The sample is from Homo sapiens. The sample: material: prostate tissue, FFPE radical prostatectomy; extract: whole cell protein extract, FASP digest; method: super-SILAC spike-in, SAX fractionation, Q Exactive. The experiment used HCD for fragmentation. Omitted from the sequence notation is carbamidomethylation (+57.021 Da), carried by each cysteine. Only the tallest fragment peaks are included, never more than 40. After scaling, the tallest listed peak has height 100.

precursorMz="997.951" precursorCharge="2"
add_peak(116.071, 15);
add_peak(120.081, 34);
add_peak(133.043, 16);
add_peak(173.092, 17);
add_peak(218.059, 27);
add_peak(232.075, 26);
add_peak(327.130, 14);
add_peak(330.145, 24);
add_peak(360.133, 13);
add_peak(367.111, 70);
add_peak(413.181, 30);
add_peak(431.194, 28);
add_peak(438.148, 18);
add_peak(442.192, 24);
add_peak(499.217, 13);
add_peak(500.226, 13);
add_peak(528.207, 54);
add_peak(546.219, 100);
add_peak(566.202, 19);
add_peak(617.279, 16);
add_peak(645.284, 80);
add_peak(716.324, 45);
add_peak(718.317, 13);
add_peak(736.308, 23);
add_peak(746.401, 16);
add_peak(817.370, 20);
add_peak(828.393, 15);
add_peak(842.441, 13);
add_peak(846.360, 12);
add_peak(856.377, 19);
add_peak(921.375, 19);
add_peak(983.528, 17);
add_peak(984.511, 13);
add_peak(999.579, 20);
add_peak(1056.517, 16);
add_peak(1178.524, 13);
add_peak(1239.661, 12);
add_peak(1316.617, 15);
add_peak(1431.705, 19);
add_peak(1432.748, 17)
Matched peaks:
546.219	b5
645.284	b6
367.111	y3
528.207	b5-18
716.324	b7
120.081	imm(F)
413.181	b4-18
431.194	b4
218.059	int CG
232.075	int AC
330.145	b3
736.308	y8
817.370	b8
856.377	b9-18
566.202	y6
921.375	y10
438.148	y4
173.092	int AT
133.043	imm(C(cam))
1056.517	b11-18
1316.617	b14
1178.524	y13
360.133	int GAAC
Sequence: [Gln->pyro-Glu]-QAFTDVATGSLGQGLGAACGM (confidence 99%)
Modified residues: cyclisation to pyroglutamate on the N-terminus; Elemental formula: C83H131N23O30S2; Calculated mass: 1993.8874 Da; Cleavages seen: 12 of 20; Species: Homo sapiens